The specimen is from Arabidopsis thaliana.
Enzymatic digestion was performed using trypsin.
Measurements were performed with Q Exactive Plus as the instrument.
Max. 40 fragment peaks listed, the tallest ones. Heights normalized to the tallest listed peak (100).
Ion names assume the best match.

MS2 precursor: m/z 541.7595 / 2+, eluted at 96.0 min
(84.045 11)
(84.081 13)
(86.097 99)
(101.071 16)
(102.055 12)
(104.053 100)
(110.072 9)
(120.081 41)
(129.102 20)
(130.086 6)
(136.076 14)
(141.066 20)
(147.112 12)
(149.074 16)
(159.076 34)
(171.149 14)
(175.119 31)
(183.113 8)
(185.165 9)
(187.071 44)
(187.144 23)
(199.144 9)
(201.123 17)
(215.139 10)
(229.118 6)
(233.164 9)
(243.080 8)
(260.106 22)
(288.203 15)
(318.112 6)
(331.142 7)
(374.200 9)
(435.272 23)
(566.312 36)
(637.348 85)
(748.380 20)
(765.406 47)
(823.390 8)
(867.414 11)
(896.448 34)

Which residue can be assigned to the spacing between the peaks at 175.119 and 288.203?
A difference of 113.084 is observed; it matches leucine or isoleucine (L/I), residue mass 113.084.

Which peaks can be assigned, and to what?
E-H2O immonium at 84.045, L/I immonium at 86.097, Q immonium at 101.071, E immonium at 102.055, M immonium at 104.053, F immonium at 120.081, a2 at 159.076, y1 at 175.119, b2 at 187.071, int(MQ) at 260.106, y2 at 288.203, b3 at 318.112, int(MQA) at 331.142, y3 at 435.272, y4 at 566.312, y5 at 637.348, y6-NH3 at 748.380, y6 at 765.406, y7 at 896.448

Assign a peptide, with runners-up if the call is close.
GEMQAMFLR
How sure: 0.99

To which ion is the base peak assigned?
You are looking at M immonium at m/z 104.053, which corresponds to the immonium ion of methionine.

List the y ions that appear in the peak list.
y1, y2, y3, y4, y5, y6 and y7.